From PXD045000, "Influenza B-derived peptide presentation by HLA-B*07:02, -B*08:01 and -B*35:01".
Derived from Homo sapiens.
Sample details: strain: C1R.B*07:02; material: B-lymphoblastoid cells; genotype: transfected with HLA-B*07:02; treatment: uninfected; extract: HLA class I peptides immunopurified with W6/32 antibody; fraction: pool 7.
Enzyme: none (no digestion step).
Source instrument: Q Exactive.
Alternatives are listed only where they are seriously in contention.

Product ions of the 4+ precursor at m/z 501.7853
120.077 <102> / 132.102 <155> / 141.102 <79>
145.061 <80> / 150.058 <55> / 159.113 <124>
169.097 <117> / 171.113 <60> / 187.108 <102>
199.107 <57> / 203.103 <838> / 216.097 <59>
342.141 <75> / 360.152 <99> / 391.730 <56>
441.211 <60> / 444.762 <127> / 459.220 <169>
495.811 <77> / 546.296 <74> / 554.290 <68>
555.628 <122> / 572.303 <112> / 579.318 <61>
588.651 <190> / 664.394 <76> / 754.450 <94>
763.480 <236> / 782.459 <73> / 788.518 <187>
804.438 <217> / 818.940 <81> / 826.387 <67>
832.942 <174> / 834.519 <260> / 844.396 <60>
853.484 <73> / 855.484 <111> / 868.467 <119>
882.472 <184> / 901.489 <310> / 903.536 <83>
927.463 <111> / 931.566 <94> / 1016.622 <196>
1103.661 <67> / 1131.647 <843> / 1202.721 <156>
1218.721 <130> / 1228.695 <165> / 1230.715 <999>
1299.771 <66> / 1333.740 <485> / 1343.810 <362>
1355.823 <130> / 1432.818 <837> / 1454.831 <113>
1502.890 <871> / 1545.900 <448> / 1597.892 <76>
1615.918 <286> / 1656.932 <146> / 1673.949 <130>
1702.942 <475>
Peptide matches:
  VSGSQIVDIDKRKYLVPS (firm, 99%)
Molecular formula: C89H150N24O28; Error: +3.5 ppm; Matched intensity: 35%; Cleavages seen: 9 of 17; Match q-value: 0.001; Protein: Gamma-aminobutyric acid receptor-associated protein-like 2 (GABARAPL2, P60520); Organism: Homo sapiens; Observed mass: 2003.112 Da
Marked peaks:
| m/z | ion |
|---|---|
| 203.103 | y2 |
| 495.811 | y8++ |
| 1218.721 | y10 |
| 1333.740 | y11 |
| 1432.818 | y12 |
| 1545.900 | y13 |
| 1673.949 | y14 |
| 187.108 | b2 |
| 459.220 | b5 |
| 572.303 | b6 |
| 1702.942 | b15 |
| 1656.932 | y14-NH3 |
| 169.097 | b2-H2O |
| 441.211 | b5-H2O |
| 554.290 | b6-H2O |
| 159.113 | a2 |
| 360.152 | SGSQ internal |